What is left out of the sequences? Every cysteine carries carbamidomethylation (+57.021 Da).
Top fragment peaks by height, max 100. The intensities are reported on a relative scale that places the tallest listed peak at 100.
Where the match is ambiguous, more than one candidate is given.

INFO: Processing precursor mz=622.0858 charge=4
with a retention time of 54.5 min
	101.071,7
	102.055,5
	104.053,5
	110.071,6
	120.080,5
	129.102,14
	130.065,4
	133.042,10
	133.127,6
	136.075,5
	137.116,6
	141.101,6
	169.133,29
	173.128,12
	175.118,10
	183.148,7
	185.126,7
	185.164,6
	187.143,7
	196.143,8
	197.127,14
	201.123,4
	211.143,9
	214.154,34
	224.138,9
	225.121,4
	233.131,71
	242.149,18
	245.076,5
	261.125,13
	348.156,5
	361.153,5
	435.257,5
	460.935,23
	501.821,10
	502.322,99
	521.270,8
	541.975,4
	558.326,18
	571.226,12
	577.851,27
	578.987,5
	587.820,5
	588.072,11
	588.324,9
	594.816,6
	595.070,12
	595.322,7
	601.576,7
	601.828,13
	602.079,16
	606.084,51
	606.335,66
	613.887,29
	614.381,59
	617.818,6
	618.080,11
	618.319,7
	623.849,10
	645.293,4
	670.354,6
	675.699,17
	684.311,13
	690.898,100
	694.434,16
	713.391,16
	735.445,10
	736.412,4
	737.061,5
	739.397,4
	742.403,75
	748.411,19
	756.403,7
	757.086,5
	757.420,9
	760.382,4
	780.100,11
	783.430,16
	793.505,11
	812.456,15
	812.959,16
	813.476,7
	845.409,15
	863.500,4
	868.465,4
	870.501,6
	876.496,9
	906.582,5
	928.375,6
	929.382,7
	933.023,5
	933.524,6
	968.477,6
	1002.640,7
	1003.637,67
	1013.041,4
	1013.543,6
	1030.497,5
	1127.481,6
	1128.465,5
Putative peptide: M[Oxidation]ISLCLQKDPEKRPTAAELLR
Certainty: 0.99
Mods: oxidation on M1; Molecular formula: C106H185N31O33S2; Calculated monoisotopic mass: 2484.3193 Da; Precursor error: -2.1 ppm; Share of listed intensity explained: 42%; Cleavages seen: 11 of 20; Measured neutral mass: 2484.314 Da
Peak annotations: y1+ 175.118, y8+ 870.501, y10++ 577.851, y12++ 690.898, y12+++ 460.935, y13++ 748.411, y14++ 812.456, y14+++ 541.975, y16++ 933.023, y17++ 1013.041, y17+++ 675.699, y18+++ 713.391, y19+++ 742.403, y20+++ 780.100, b2+ 261.125, b3+ 348.156, b2-CH4SO+ 197.127, b6-CH4SO+ 670.354, a2+ 233.131, p-CH4SO++++ 606.084, int(SLC) 361.153, immonium Q 101.071, immonium E 102.055, immonium M 104.053, immonium C(cam) 133.042, p-CH4SO++++ 13C 606.335, y14++ 13C 812.959, y16++ 13C 933.524, y17++ 13C 1013.543

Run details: Sample species: Homo sapiens. Recorded for this sample: extract: whole proteome; method: triplex SILAC (light/medium/heavy), basic reversed-phase fractionation, Q Exactive; silac mix: light lenalidomide 1 uM, medium lenalidomide 10 uM, heavy DMSO; fraction: 19. Digest: trypsin. Ions fragmented via HCD.